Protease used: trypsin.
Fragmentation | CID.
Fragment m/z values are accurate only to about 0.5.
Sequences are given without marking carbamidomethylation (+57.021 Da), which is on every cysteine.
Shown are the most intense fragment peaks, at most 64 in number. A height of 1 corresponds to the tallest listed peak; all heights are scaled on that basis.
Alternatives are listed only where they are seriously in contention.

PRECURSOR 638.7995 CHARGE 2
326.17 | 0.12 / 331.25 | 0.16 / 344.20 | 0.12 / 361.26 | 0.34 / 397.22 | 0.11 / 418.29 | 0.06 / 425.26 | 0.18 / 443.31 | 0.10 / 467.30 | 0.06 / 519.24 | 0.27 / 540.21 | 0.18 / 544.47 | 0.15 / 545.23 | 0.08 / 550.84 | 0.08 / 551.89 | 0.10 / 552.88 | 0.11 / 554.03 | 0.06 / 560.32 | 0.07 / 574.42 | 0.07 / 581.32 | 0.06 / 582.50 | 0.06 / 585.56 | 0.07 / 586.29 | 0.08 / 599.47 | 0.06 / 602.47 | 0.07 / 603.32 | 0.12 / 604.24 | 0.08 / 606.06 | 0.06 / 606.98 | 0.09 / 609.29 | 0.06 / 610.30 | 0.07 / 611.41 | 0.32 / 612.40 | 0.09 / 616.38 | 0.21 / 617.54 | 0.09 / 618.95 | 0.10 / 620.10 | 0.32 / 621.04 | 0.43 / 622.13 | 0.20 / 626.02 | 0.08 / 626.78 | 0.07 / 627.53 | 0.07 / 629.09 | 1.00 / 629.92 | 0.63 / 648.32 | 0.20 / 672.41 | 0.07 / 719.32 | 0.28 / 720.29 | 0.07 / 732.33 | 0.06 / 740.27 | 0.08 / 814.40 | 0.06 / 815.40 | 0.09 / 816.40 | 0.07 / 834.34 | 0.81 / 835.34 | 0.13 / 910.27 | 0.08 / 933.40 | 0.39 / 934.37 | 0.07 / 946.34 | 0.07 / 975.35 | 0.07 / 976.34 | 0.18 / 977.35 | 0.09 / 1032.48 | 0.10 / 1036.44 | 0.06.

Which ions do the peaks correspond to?
331.25: y3+
418.29: y4+
519.24: y5+
648.32: y6+
719.32: y7+
834.34: y8+
933.40: y9+
467.30: y9++
1032.48: y10+
574.42: y11++
344.20: b3+
443.31: b4+
946.34: b9+
326.17: b3-H2O+
425.26: b4-H2O+
540.21: b5-H2O+
740.27: b7-H2O+
720.29: y7+ isotope
835.34: y8+ isotope
934.37: y9+ isotope

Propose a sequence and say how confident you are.
EDVVDAETSSPK (99%)

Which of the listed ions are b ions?
b3, b4 and b9.

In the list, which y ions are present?
y3, y4, y5, y6, y7, y8, y9, y10 and y11.

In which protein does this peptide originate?
Piezo-type mechanosensitive ion channel component (A0A8W8KFN0), residues 345 to 356; the same sequence is also encoded elsewhere (other genes: 3).